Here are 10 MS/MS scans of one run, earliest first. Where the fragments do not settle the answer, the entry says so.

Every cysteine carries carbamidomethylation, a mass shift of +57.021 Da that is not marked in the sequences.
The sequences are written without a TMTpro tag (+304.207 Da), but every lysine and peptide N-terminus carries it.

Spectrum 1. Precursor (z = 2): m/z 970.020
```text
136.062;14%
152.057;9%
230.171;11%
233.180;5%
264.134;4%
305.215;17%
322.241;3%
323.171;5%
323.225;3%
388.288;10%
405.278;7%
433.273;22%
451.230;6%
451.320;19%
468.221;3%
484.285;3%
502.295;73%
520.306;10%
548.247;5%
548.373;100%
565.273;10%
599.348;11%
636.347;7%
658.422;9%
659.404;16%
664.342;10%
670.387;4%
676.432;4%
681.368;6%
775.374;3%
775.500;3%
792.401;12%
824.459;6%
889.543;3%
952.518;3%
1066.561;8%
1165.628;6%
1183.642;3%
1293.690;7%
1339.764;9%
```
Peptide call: QS[+79.9663]PPQQNVQPK
Estimated confidence: 99%
From protein: Bromodomain-containing protein 4 (Brd4, Q9ESU6)
Precursor neutral mass: 1938.025 Da
Annotated peaks:
```text
136.062;14% (unknown)
152.057;9% (unknown)
230.171;11% (unknown)
233.180;5% (unknown)
264.134;4% (unknown)
305.215;17% (tag ion)
322.241;3% (unknown)
323.171;5% (PPQ internal)
323.225;3% (unknown)
388.288;10% (unknown)
405.278;7% (a1)
433.273;22% (b1)
451.230;6% (PPQQ internal)
451.320;19% (y1)
468.221;3% (PQQN internal)
484.285;3% (unknown)
502.295;73% (b2-H3PO4)
520.306;10% (unknown)
548.247;5% (unknown)
548.373;100% (y2)
565.273;10% (PPQQN internal)
599.348;11% (b3-H3PO4)
636.347;7% (unknown)
658.422;9% (y3-H2O)
659.404;16% (y3-NH3)
664.342;10% (PPQQNV internal)
670.387;4% (y9++)
676.432;4% (y3)
681.368;6% (unknown)
775.374;3% (unknown)
775.500;3% (y4)
792.401;12% (unknown)
824.459;6% (b5-H3PO4)
889.543;3% (y5)
952.518;3% (b6-H3PO4)
1066.561;8% (b7-H3PO4)
1165.628;6% (b8-H3PO4)
1183.642;3% (unknown)
1293.690;7% (b9-H3PO4)
1339.764;9% (y9)
```

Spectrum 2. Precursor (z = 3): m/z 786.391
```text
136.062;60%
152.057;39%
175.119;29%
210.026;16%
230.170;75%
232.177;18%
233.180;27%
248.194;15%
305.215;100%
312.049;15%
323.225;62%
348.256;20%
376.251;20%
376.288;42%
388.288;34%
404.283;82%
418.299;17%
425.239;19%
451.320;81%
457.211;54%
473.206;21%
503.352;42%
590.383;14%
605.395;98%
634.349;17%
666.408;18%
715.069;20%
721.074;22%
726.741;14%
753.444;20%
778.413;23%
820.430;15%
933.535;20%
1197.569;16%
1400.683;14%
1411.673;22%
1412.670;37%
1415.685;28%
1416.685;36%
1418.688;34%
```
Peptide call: VVSQSQPGSRSS[+79.9663]S[+79.9663]PGK with an M+1 precursor
Estimated confidence: 20%
Runners-up: VVSQSQPGS[+79.9663]RSSS[+79.9663]PGK with an M+1 precursor [15%]; VVSQSQPGSRS[+79.9663]SS[+79.9663]PGK with an M+1 precursor [15%]; none of these [50%]
Precursor neutral mass: 2356.151 Da (M+1 peak)
Annotated peaks for the leading candidate:
```text
136.062;60% (unknown)
152.057;39% (unknown)
175.119;29% (unknown)
210.026;16% (unknown)
230.170;75% (unknown)
232.177;18% (unknown)
233.180;27% (unknown)
248.194;15% (unknown)
305.215;100% (tag ion)
312.049;15% (unknown)
323.225;62% (unknown)
348.256;20% (unknown)
376.251;20% (unknown)
376.288;42% (a1)
388.288;34% (unknown)
404.283;82% (b1)
418.299;17% (unknown)
425.239;19% (unknown)
451.320;81% (y1)
457.211;54% (unknown)
473.206;21% (unknown)
503.352;42% (b2)
590.383;14% (b3)
605.395;98% (y3)
634.349;17% (unknown)
666.408;18% (unknown)
715.069;20% (unknown)
721.074;22% (unknown)
726.741;14% (unknown)
753.444;20% (unknown)
778.413;23% (unknown)
820.430;15% (unknown)
933.535;20% (b6)
1197.569;16% (unknown)
1400.683;14% (unknown)
1411.673;22% (unknown)
1412.670;37% (unknown)
1415.685;28% (unknown)
1416.685;36% (unknown)
1418.688;34% (unknown)
```

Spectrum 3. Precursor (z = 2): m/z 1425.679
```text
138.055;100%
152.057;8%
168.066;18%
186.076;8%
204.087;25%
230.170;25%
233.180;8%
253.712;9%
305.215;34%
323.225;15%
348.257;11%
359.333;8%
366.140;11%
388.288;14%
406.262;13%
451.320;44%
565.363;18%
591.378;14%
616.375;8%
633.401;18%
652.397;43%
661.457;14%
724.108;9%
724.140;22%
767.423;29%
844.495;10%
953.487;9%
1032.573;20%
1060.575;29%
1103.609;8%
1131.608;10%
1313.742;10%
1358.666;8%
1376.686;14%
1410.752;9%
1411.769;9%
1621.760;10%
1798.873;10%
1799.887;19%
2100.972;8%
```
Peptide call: TARPNSEAPLS[+79.9663]GSEDADDSNK with an M+1 precursor
Estimated confidence: 60%
Runners-up: TARPNSEAPLSGS[+79.9663]EDADDSNK with an M+1 precursor [40%]
From protein: Eukaryotic translation initiation factor 5B (Eif5b, Q05D44)
Precursor neutral mass: 2849.343 Da (M+1 peak)
Annotated peaks for the leading candidate:
```text
138.055;100% (unknown)
152.057;8% (unknown)
168.066;18% (unknown)
186.076;8% (unknown)
204.087;25% (unknown)
230.170;25% (unknown)
233.180;8% (unknown)
253.712;9% (unknown)
305.215;34% (tag ion)
323.225;15% (unknown)
348.257;11% (unknown)
359.333;8% (unknown)
366.140;11% (unknown)
388.288;14% (unknown)
406.262;13% (b1)
451.320;44% (y1)
565.363;18% (y2)
591.378;14% (unknown)
616.375;8% (b3-NH3)
633.401;18% (b3)
652.397;43% (y3)
661.457;14% (unknown)
724.108;9% (unknown)
724.140;22% (unknown)
767.423;29% (y4)
844.495;10% (b5)
953.487;9% (y6)
1032.573;20% (a7)
1060.575;29% (b7)
1103.609;8% (a8)
1131.608;10% (b8)
1313.742;10% (unknown)
1358.666;8% (unknown)
1376.686;14% (unknown)
1410.752;9% (unknown)
1411.769;9% (unknown)
1621.760;10% (unknown)
1798.873;10% (unknown)
1799.887;19% (unknown)
2100.972;8% (unknown)
```

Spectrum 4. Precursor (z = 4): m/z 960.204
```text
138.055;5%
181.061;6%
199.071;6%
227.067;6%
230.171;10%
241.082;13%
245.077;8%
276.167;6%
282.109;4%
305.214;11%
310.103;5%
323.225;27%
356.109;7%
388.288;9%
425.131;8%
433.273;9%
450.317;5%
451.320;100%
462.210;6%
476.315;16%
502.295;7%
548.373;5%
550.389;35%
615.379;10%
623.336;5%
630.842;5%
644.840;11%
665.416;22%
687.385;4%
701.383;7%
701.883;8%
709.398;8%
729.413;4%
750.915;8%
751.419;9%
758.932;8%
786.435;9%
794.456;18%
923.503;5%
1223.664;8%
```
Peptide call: SGPVHISGQHLVAVEEDAES[+79.9663]EDEDEEDVK
Estimated confidence: 90%
From protein: Nucleophosmin (Npm1, Q61937)
Precursor neutral mass: 3836.787 Da
Annotated peaks:
```text
138.055;5% (unknown)
181.061;6% (unknown)
199.071;6% (unknown)
227.067;6% (ED-H2O internal)
230.171;10% (unknown)
241.082;13% (unknown)
245.077;8% (ED internal)
276.167;6% (unknown)
282.109;4% (unknown)
305.214;11% (tag ion)
310.103;5% (unknown)
323.225;27% (unknown)
356.109;7% (unknown)
388.288;9% (unknown)
425.131;8% (unknown)
433.273;9% (unknown)
450.317;5% (unknown)
451.320;100% (y1)
462.210;6% (unknown)
476.315;16% (unknown)
502.295;7% (unknown)
548.373;5% (unknown)
550.389;35% (y2)
615.379;10% (unknown)
623.336;5% (unknown)
630.842;5% (unknown)
644.840;11% (unknown)
665.416;22% (y3)
687.385;4% (unknown)
701.383;7% (unknown)
701.883;8% (unknown)
709.398;8% (b11++)
729.413;4% (unknown)
750.915;8% (unknown)
751.419;9% (unknown)
758.932;8% (b12++)
786.435;9% (unknown)
794.456;18% (y4)
923.503;5% (y5)
1223.664;8% (unknown)
```

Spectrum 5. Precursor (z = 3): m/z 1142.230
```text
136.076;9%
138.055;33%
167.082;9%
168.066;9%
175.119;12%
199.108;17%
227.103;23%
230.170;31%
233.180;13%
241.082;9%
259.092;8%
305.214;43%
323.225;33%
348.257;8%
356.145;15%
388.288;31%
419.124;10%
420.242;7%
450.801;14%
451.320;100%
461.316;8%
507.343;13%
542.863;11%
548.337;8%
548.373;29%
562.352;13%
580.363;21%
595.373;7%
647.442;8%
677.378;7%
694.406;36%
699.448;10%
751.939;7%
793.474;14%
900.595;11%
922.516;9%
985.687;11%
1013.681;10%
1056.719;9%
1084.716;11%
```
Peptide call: RLAALALASSENSST[+79.9663]PEECEEVNEK with an M+2 precursor
Estimated confidence: 35%
Runners-up: RLAALALASSENSS[+79.9663]TPEECEEVNEK with an M+2 precursor [20%]; RLAALALASSENS[+79.9663]STPEECEEVNEK with an M+2 precursor [15%]; RLAALALASS[+79.9663]ENSSTPEECEEVNEK with an M+2 precursor [10%]; none of these [20%]
Precursor neutral mass: 3423.668 Da (M+2 peak)
Annotated peaks for the leading candidate:
```text
136.076;9% (unknown)
138.055;33% (unknown)
167.082;9% (unknown)
168.066;9% (unknown)
175.119;12% (unknown)
199.108;17% (PE-CO internal)
227.103;23% (PE internal)
230.170;31% (unknown)
233.180;13% (unknown)
241.082;9% (EE-H2O internal)
259.092;8% (EE internal)
305.214;43% (tag ion)
323.225;33% (b3++)
348.257;8% (unknown)
356.145;15% (PEE internal)
388.288;31% (unknown)
419.124;10% (EEC internal)
420.242;7% (unknown)
450.801;14% (b6++)
451.320;100% (y1)
461.316;8% (b1)
507.343;13% (b7++)
542.863;11% (b8++)
548.337;8% (unknown)
548.373;29% (unknown)
562.352;13% (y2-H2O)
580.363;21% (y2)
595.373;7% (unknown)
647.442;8% (unknown)
677.378;7% (y3-NH3)
694.406;36% (y3)
699.448;10% (b4-NH3)
751.939;7% (unknown)
793.474;14% (y4)
900.595;11% (b6)
922.516;9% (y5)
985.687;11% (a7)
1013.681;10% (b7)
1056.719;9% (a8)
1084.716;11% (b8)
```

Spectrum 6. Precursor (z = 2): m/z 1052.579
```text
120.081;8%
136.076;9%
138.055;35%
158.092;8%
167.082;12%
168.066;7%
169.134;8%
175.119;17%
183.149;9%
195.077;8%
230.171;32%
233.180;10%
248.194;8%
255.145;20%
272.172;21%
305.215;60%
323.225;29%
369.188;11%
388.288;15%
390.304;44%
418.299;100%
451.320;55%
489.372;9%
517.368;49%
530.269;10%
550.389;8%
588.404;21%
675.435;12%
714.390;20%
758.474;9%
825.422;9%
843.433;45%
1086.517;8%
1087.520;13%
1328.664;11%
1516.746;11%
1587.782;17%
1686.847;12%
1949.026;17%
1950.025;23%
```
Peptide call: LVASTLQ[+0.9840]GADELAGSNPR
Estimated confidence: 45%
Runners-up: LVASTLQGADELAGSNPR with an M+1 precursor [40%]
From protein: Sialoadhesin (Siglec1, Q62230)
Precursor neutral mass: 2103.143 Da
Annotated peaks for the leading candidate:
```text
120.081;8% (unknown)
136.076;9% (unknown)
138.055;35% (unknown)
158.092;8% (y1-NH3)
167.082;12% (unknown)
168.066;7% (unknown)
169.134;8% (unknown)
175.119;17% (y1)
183.149;9% (unknown)
195.077;8% (unknown)
230.171;32% (unknown)
233.180;10% (unknown)
248.194;8% (unknown)
255.145;20% (y2-NH3)
272.172;21% (y2)
305.215;60% (tag ion)
323.225;29% (unknown)
369.188;11% (y3-NH3)
388.288;15% (unknown)
390.304;44% (a1)
418.299;100% (b1)
451.320;55% (unknown)
489.372;9% (a2)
517.368;49% (b2)
530.269;10% (y5)
550.389;8% (unknown)
588.404;21% (b3)
675.435;12% (b4)
714.390;20% (y7)
758.474;9% (b5-H2O)
825.422;9% (y8-H2O)
843.433;45% (y8)
1086.517;8% (y11)
1087.520;13% (unknown)
1328.664;11% (unknown)
1516.746;11% (unknown)
1587.782;17% (unknown)
1686.847;12% (unknown)
1949.026;17% (unknown)
1950.025;23% (unknown)
```

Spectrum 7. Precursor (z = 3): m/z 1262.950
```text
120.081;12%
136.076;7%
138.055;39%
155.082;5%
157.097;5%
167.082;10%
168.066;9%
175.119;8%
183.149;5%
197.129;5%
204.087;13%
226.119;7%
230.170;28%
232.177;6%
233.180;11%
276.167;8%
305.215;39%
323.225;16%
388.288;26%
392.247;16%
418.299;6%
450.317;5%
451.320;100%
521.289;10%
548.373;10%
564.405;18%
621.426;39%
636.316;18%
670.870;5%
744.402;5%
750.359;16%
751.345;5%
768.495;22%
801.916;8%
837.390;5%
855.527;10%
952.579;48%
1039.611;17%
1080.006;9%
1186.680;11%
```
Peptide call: SEDDS[+79.9663]AKFDSNEEDTASVFAPSFGLK with an M+1 precursor
Estimated confidence: 50%
Runners-up: SEDDSAKFDS[+79.9663]NEEDTASVFAPSFGLK with an M+1 precursor [15%]; SEDDSAKFDSNEEDTAS[+79.9663]VFAPSFGLK with an M+1 precursor [15%]; SEDDSAKFDSNEEDT[+79.9663]ASVFAPSFGLK with an M+1 precursor [10%]
From protein: DNA topoisomerase 2-beta (Top2b, Q64511)
Precursor neutral mass: 3785.828 Da (M+1 peak)
Annotated peaks for the leading candidate:
```text
120.081;12% (immonium F)
136.076;7% (unknown)
138.055;39% (unknown)
155.082;5% (unknown)
157.097;5% (unknown)
167.082;10% (unknown)
168.066;9% (unknown)
175.119;8% (unknown)
183.149;5% (unknown)
197.129;5% (unknown)
204.087;13% (unknown)
226.119;7% (unknown)
230.170;28% (unknown)
232.177;6% (unknown)
233.180;11% (unknown)
276.167;8% (unknown)
305.215;39% (tag ion)
323.225;16% (unknown)
388.288;26% (unknown)
392.247;16% (b1)
418.299;6% (unknown)
450.317;5% (unknown)
451.320;100% (y1)
521.289;10% (b2)
548.373;10% (unknown)
564.405;18% (y2)
621.426;39% (y3)
636.316;18% (b3)
670.870;5% (unknown)
744.402;5% (unknown)
750.359;16% (unknown)
751.345;5% (b4)
768.495;22% (y4)
801.916;8% (unknown)
837.390;5% (unknown)
855.527;10% (y5)
952.579;48% (y6)
1039.611;17% (unknown)
1080.006;9% (unknown)
1186.680;11% (unknown)
```

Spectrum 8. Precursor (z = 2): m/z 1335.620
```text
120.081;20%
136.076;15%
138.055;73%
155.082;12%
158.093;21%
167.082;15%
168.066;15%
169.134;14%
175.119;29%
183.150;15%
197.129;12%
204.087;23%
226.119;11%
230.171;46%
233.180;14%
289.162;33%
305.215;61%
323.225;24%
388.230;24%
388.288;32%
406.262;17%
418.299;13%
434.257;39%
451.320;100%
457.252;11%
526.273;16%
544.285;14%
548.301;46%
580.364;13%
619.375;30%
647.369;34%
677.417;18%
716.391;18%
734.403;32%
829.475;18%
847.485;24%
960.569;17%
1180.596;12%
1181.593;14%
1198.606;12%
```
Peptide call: ENVSLLAEDLEES[+79.9663]LTSS[+79.9663]VGGR with an M+1 precursor
Estimated confidence: 55%
Runners-up: ENVSLLAEDLEESLT[+79.9663]SS[+79.9663]VGGR with an M+1 precursor [30%]; ENVSLLAEDLEESLTS[+79.9663]S[+79.9663]VGGR with an M+1 precursor [10%]
From protein: Nuclear pore complex protein Nup133 (Nup133, Q8R0G9)
Precursor neutral mass: 2669.225 Da (M+1 peak)
Annotated peaks for the leading candidate:
```text
120.081;20% (unknown)
136.076;15% (unknown)
138.055;73% (unknown)
155.082;12% (unknown)
158.093;21% (y1-NH3)
167.082;15% (unknown)
168.066;15% (unknown)
169.134;14% (unknown)
175.119;29% (y1)
183.150;15% (unknown)
197.129;12% (unknown)
204.087;23% (unknown)
226.119;11% (unknown)
230.171;46% (unknown)
233.180;14% (unknown)
289.162;33% (y3)
305.215;61% (tag ion)
323.225;24% (unknown)
388.230;24% (y4)
388.288;32% (unknown)
406.262;17% (a1)
418.299;13% (unknown)
434.257;39% (b1)
451.320;100% (unknown)
457.252;11% (y5-H3PO4)
526.273;16% (unknown)
544.285;14% (y6-H3PO4)
548.301;46% (b2)
580.364;13% (unknown)
619.375;30% (a3)
647.369;34% (b3)
677.417;18% (unknown)
716.391;18% (b4-H2O)
734.403;32% (b4)
829.475;18% (b5-H2O)
847.485;24% (b5)
960.569;17% (b6)
1180.596;12% (unknown)
1181.593;14% (unknown)
1198.606;12% (unknown)
```

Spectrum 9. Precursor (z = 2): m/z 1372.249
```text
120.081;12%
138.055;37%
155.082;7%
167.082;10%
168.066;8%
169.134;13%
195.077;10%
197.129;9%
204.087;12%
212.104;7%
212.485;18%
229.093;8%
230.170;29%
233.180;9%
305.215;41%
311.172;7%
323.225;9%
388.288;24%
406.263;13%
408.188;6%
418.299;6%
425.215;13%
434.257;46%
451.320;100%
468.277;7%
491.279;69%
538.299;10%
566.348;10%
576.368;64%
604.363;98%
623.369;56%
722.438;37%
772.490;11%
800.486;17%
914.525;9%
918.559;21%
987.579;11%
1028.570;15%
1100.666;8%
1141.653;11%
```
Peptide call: EGLPVNNIFQQIS[+79.9663]PVVGDK with an M+1 precursor
Estimated confidence: 98%
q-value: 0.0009
From protein: Mediator of RNA polymerase II transcription subunit 16 (Med16, Q6PGF3)
Precursor neutral mass: 2742.483 Da (M+1 peak)
Annotated peaks:
```text
120.081;12% (immonium F)
138.055;37% (unknown)
155.082;7% (unknown)
167.082;10% (unknown)
168.066;8% (unknown)
169.134;13% (PV-CO internal)
195.077;10% (unknown)
197.129;9% (PV internal)
204.087;12% (unknown)
212.104;7% (unknown)
212.485;18% (unknown)
229.093;8% (NN internal)
230.170;29% (unknown)
233.180;9% (unknown)
305.215;41% (tag ion)
311.172;7% (PVN internal)
323.225;9% (unknown)
388.288;24% (unknown)
406.263;13% (a1)
408.188;6% (unknown)
418.299;6% (unknown)
425.215;13% (PVNN internal)
434.257;46% (b1)
451.320;100% (y1)
468.277;7% (unknown)
491.279;69% (b2)
538.299;10% (PVNNI internal)
566.348;10% (y2)
576.368;64% (a3)
604.363;98% (b3)
623.369;56% (y3)
722.438;37% (y4)
772.490;11% (a5)
800.486;17% (b5)
914.525;9% (b6)
918.559;21% (y6)
987.579;11% (y7-H3PO4)
1028.570;15% (b7)
1100.666;8% (y8-H3PO4)
1141.653;11% (b8)
```

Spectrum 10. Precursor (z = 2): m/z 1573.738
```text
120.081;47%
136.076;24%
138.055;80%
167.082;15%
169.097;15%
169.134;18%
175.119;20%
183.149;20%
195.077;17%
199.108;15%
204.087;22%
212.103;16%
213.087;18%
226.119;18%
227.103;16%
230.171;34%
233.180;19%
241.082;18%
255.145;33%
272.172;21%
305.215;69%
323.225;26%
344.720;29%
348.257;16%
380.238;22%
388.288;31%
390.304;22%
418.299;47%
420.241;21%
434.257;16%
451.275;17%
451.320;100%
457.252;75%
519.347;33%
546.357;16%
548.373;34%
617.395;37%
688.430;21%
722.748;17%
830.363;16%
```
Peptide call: LTLSGS[+79.9663]DSVILGDTTNGANDEEDGQPR with an M+1 precursor
Estimated confidence: 25%
Runners-up: LTLS[+79.9663]GSDSVILGDTTNGANDEEDGQPR with an M+1 precursor [25%]; LTLSGSDS[+79.9663]VILGDTTNGANDEEDGQPR with an M+1 precursor [5%]; none of these [45%]
Precursor neutral mass: 3145.461 Da (M+1 peak)
Annotated peaks for the leading candidate:
```text
120.081;47% (unknown)
136.076;24% (unknown)
138.055;80% (unknown)
167.082;15% (unknown)
169.097;15% (unknown)
169.134;18% (unknown)
175.119;20% (y1)
183.149;20% (unknown)
195.077;17% (unknown)
199.108;15% (unknown)
204.087;22% (unknown)
212.103;16% (unknown)
213.087;18% (unknown)
226.119;18% (unknown)
227.103;16% (unknown)
230.171;34% (unknown)
233.180;19% (unknown)
241.082;18% (unknown)
255.145;33% (y2-NH3)
272.172;21% (y2)
305.215;69% (tag ion)
323.225;26% (unknown)
344.720;29% (unknown)
348.257;16% (unknown)
380.238;22% (unknown)
388.288;31% (unknown)
390.304;22% (a1)
418.299;47% (b1)
420.241;21% (unknown)
434.257;16% (unknown)
451.275;17% (unknown)
451.320;100% (unknown)
457.252;75% (y4)
519.347;33% (b2)
546.357;16% (unknown)
548.373;34% (unknown)
617.395;37% (unknown)
688.430;21% (unknown)
722.748;17% (unknown)
830.363;16% (y7)
```

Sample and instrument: The sample derives from Mus musculus. Recorded for this sample: run type: fraction series; material: leukemia cells from xenograft; health: CRLF2-rearranged Ph-like B-cell acute lymphoblastic leukemia; treatment: ruxolitinib in vivo; extract: TiO2 phosphopeptide enrichment; mixed channels: ruxolitinib 0, 3, 7, 28, 56 days in two xenograft models; fraction: 17. Digestion: trypsin. MS/MS on Q Exactive HF, fragmentation by HCD.